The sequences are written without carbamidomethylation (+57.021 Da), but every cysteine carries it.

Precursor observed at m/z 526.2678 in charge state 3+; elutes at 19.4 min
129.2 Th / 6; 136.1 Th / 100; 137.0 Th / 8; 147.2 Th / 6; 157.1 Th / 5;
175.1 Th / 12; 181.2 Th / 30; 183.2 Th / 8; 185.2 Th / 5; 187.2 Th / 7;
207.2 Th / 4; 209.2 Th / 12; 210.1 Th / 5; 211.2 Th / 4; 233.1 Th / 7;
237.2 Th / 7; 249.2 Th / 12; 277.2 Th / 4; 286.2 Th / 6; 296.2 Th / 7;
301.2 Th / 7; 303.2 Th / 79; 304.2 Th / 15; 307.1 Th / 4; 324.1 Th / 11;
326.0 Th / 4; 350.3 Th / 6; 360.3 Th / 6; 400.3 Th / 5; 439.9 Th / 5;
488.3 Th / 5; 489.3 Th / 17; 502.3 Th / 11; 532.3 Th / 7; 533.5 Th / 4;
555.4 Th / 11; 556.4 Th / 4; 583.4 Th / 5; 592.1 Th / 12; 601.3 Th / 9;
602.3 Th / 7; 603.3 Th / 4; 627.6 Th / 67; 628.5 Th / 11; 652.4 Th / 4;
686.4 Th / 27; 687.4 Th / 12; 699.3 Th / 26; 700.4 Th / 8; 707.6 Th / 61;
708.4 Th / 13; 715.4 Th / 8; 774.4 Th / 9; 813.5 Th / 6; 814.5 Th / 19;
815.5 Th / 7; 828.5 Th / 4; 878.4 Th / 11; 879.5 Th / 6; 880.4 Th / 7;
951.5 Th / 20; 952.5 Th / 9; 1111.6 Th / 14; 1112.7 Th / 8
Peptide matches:
* YCAVRVEPIADQR (0.99)
Modified residues: only the fixed ones
Calculated monoisotopic mass: 1575.7828 Da
Backbone bonds with an ion: 9 of 12
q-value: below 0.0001
Order taken from the database: V4-V6, A10-D11
Marked peaks: 136.1: imm Y | 303.2: y2 | 627.6: y11++ | 707.6: y12++ | 699.3: y6 | 489.3: y4 | 592.1: y10++ | 175.1: y1 | 324.1: b2 | 878.4: b7 | 700.4: y6 M+1 | 296.2: a2 | 350.3: y6++ | 879.5: b7 M+1 | 286.2: y2-NH3 | 157.1: y1-H2O | 400.3: y3-H2O | 488.3: b8++ | 439.9: b7++ | 828.5: y7

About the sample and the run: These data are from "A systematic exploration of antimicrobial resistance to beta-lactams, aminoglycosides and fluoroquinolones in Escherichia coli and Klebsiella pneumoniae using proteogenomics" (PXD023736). Material from Escherichia coli was analysed. Digestion protease: trypsin. Setup: Orbitrap Fusion Lumos, HCD. MS2 resolution: low (0.5 m/z tolerance).